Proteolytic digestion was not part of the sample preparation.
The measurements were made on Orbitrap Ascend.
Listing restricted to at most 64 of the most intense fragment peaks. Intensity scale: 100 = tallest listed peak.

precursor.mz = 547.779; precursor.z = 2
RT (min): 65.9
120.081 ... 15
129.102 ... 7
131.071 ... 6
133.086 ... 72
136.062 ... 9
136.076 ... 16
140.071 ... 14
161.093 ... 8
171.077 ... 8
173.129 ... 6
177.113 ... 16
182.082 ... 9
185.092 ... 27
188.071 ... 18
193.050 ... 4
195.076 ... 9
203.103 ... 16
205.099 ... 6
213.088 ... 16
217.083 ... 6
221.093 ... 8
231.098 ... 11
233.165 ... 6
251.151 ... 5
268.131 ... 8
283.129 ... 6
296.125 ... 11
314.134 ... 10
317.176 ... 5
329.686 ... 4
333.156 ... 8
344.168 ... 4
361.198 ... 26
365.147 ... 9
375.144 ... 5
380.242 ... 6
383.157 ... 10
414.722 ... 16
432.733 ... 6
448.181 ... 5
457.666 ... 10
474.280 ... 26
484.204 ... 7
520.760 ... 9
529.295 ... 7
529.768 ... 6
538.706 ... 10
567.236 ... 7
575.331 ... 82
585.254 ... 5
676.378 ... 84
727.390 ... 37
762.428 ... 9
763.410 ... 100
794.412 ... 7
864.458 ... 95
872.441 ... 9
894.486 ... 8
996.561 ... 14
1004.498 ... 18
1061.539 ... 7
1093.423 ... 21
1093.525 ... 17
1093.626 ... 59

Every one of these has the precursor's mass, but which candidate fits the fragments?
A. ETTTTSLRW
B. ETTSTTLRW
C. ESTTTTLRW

Select B (ETTSTTLRW).

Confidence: 99%
Interpreted peaks:
mz,ion
203.103,a(2)
205.099,y(1)
213.088,b(2)-H2O
231.098,b(2)
314.134,b(3)-H2O
329.686,y(5)-H2O²⁺
344.168,y(2)-NH3
361.198,y(2)
432.733,y(7)²⁺
474.280,y(3)
575.331,y(4)
676.378,y(5)
763.410,y(6)
864.458,y(7)
872.441,b(8)-H2O